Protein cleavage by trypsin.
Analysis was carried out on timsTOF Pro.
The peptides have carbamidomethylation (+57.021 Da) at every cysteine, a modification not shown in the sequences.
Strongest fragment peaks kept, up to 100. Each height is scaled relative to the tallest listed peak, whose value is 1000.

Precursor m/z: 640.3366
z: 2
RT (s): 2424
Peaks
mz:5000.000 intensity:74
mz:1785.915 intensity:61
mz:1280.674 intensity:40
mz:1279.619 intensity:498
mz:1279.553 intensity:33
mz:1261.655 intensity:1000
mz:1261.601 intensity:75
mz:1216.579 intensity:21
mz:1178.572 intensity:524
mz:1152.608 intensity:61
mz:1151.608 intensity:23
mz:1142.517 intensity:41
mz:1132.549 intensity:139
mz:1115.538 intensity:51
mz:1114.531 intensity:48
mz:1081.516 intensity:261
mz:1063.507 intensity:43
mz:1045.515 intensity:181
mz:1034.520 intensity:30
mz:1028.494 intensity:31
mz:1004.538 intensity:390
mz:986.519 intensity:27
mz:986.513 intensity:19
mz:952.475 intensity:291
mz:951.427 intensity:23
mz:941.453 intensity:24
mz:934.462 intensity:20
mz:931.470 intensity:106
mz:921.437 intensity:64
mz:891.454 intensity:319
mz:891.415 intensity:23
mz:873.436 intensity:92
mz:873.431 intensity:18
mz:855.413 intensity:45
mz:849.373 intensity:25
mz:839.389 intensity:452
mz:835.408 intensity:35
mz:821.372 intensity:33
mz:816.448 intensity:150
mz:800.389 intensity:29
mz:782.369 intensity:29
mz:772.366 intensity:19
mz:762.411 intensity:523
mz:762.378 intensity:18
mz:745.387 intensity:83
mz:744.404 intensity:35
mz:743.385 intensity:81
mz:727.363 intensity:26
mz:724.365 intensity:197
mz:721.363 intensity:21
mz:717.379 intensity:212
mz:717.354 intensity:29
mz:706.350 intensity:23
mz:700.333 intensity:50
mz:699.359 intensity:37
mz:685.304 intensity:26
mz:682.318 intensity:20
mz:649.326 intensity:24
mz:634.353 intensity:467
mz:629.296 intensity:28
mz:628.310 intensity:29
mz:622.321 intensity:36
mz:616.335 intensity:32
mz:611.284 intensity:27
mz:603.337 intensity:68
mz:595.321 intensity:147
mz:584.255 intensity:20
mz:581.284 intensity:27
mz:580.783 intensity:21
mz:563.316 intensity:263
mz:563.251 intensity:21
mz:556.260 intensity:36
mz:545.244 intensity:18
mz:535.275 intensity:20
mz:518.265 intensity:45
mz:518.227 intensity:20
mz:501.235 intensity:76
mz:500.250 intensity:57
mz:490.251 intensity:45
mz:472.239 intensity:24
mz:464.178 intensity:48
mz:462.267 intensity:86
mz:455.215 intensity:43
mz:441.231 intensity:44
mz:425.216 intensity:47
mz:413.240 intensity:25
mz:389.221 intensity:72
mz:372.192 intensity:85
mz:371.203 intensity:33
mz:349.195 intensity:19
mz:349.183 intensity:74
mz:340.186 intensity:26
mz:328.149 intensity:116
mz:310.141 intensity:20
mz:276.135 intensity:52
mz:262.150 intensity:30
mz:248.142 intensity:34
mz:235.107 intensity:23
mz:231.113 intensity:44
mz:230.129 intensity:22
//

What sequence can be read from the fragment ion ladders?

Given a precursor m/z of 640.3366 and a charge of 2+, the neutral mass equals 1278.659 Da.

y series (read from the C-terminus; start 19.018, water plus a proton):
y2 262.150: +243.132 = a gap, perhaps D + K, or R + S
y3 349.183: +87.033 = S
y4 462.267: +113.084 = L/I
y5 563.316: +101.049 = T
y6 634.353: +71.037 = A
y7 762.411: +128.058 = Q
y8 891.454: +129.043 = E
y9 1004.538: +113.084 = L/I
y10 1151.608: +147.070 = F
Whole peptide (MH+) minus the last y ion: 128.06 = Q

b series | from N-terminus | start H+ (1.007):
b2 276.135: +275.128 = a gap, perhaps F + Q, or K + M(+15.99)
b3 389.221: +113.086 = L/I
b4 518.265: +129.044 = E
b6 717.354: +199.089 = a gap, perhaps A + Q

What the steps support is QFLEQATLS<gap 243.132>; they leave the rest open. L stands for leucine or isoleucine, which have the same mass.

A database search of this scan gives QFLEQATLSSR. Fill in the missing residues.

The gap of 243.132 is SR, calculated 243.133.
Calculated mass 1278.657 Da; observed 1278.659 Da.

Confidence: very high
Explained peaks: {"248.142": "a2+", "262.150": "y2+", "276.135": "b2+", "349.183": "y3+", "372.192": "b3-NH3+", "389.221": "b3+", "462.267": "y4+", "500.250": "b4-H2O+", "501.235": "b4-NH3+", "518.265": "b4+", "563.316": "y5+", "628.310": "b5-H2O+", "629.296": "b5-NH3+", "634.353": "y6+", "700.333": "b6-NH3+", "717.354": "b6+", "744.404": "y7-H2O+", "745.387": "y7-NH3+", "762.411": "y7+", "800.389": "b7-H2O+", "873.436": "y8-H2O+", "891.454": "y8+", "986.519": "y9-H2O+", "1004.538": "y9+", "1151.608": "y10+"}
Probably co-isolated: TPEIDEGLYSR [z=2] - b3+ 328.149, y3+ 425.216, b5+ 556.260, y5+ 595.321, b6+ 685.304, y6+ 724.365, y7+ 839.389, b8+ 855.413, y8+ 952.475, y9+ 1081.516, y10+ 1178.572